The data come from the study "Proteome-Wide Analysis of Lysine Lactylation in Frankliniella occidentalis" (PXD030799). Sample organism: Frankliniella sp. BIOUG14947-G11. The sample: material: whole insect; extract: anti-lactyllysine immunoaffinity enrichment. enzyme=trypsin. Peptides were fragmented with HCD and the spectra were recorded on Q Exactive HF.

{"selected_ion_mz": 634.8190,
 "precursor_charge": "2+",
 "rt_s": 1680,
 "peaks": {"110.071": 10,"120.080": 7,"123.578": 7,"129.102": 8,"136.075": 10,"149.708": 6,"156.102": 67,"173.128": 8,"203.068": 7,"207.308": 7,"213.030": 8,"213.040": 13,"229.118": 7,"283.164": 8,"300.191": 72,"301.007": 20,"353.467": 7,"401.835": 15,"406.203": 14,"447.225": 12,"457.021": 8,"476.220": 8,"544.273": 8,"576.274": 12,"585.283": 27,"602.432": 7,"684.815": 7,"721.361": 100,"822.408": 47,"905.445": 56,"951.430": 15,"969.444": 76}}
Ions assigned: y4 at 406.203 | y7 at 721.361 | y8 at 822.408 | y9 at 969.444 | y10(2+) at 585.283 | b2 at 300.191 | b3 at 447.225 | y9-CH4SO at 905.445 | y9-H2O at 951.430 | y9-H2O(2+) at 476.220 | y10-H2O(2+) at 576.274 | b2-NH3 at 283.164 | immonium F at 120.080
Sequence: VK[Lactyl]M[Oxidation]TPAFSSGR [fairly high, 90%]
Formula: C54H89N15O18S; Precursor error: +0.3 ppm; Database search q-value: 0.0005; Neutral mass: 1267.623 Da; Order not shown by the fragments: P5-F7, S8-R11